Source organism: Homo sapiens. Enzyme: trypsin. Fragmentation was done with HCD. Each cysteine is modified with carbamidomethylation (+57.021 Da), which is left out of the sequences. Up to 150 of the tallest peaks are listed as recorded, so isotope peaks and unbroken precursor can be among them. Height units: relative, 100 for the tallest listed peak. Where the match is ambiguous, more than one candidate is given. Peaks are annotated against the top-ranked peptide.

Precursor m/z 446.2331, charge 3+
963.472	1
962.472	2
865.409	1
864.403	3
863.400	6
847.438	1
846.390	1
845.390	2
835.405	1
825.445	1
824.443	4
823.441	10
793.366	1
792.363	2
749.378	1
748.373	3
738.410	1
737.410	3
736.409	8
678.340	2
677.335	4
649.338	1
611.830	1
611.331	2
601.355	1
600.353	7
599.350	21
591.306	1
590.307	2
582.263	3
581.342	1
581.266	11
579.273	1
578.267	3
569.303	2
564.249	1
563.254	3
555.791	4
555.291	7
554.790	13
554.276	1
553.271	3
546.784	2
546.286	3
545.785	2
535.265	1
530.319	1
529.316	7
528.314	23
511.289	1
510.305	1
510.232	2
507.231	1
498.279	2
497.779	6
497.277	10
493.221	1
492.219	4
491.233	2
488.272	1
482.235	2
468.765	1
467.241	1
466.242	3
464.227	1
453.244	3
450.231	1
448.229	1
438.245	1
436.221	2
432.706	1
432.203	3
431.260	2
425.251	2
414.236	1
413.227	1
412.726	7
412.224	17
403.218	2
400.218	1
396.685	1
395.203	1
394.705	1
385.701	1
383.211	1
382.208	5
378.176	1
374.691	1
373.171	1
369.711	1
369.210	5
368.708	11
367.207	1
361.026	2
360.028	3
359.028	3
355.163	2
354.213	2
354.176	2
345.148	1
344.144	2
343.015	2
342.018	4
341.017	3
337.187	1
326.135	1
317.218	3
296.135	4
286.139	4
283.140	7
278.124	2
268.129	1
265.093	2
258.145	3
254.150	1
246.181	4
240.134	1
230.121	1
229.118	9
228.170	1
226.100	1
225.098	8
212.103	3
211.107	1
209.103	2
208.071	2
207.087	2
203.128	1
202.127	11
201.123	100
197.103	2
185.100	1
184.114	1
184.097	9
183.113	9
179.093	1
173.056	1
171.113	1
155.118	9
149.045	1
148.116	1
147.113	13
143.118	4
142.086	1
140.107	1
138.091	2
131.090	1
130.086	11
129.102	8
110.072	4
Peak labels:
147.113 → y_1 +K
246.181 → y_2 +V
317.218 → y_3 +A
431.260 → y_4 +N
528.314 → y_5 +P
599.350 → y_6 +A
736.409 → y_7 +H
368.708 → y_7^2
823.441 → y_8 +S
412.224 → y_8^2
468.765 → y_9^2 +I
497.277 → y_10^2 +G
554.790 → y_11^2 +D
611.331 → y_12^2 +L
229.118 → b_2 +N[Deamidated]L
344.144 → b_3 +D
129.102 → y_1-H2O
130.086 → y_1-NH3
228.170 → y_2-H2O
414.236 → y_4-NH3
511.289 → y_5-NH3
403.218 → y_8-H2O^2
488.272 → y_10-H2O^2
545.785 → y_11-H2O^2
211.107 → b_2-H2O
326.135 → b_3-H2O
201.123 → a_2
143.118 → int GI-CO
171.113 → int GI
173.056 → int DG
197.103 → int SH-CO
207.087 → int SH-H2O
209.103 → int HA
212.103 → int PN
225.098 → int SH
240.134 → int GIS-H2O
258.145 → int GIS
278.124 → int SHA-H2O
283.140 → int APN
286.139 → int LDG
296.135 → int SHA
354.176 → int APNA
373.171 → int DGIS
382.208 → int PNAV
395.203 → int GISH
110.072 → immonium H
131.090 → y_1-NH3 13C
148.116 → y_1 13C
202.127 → a_2 13C
203.128 → a_2 13C2
226.100 → int SH 13C
230.121 → b_2 13C
345.148 → b_3 13C
369.210 → y_7^2 13C
369.711 → y_7^2 13C2
383.211 → int PNAV 13C
412.726 → y_8^2 13C
413.227 → y_8^2 13C2
497.779 → y_10^2 13C
498.279 → y_10^2 13C2
529.316 → y_5 13C
530.319 → y_5 13C2
546.286 → y_11-H2O^2 13C
546.784 → y_11-H2O^2 13C2
555.291 → y_11^2 13C
555.791 → y_11^2 13C2
600.353 → y_6 13C
601.355 → y_6 13C2
611.830 → y_12^2 13C
737.410 → y_7 13C
738.410 → y_7 13C2
824.443 → y_8 13C
825.445 → y_8 13C2
Best candidate: N[Deamidated]LDGISHAPNAVK (99%)
Elemental formula: C57H93N17O20; Intensity explained: 72%; Protein match: Gamma-glutamyl hydrolase (GGH, Q92820); Order not shown by the fragments: none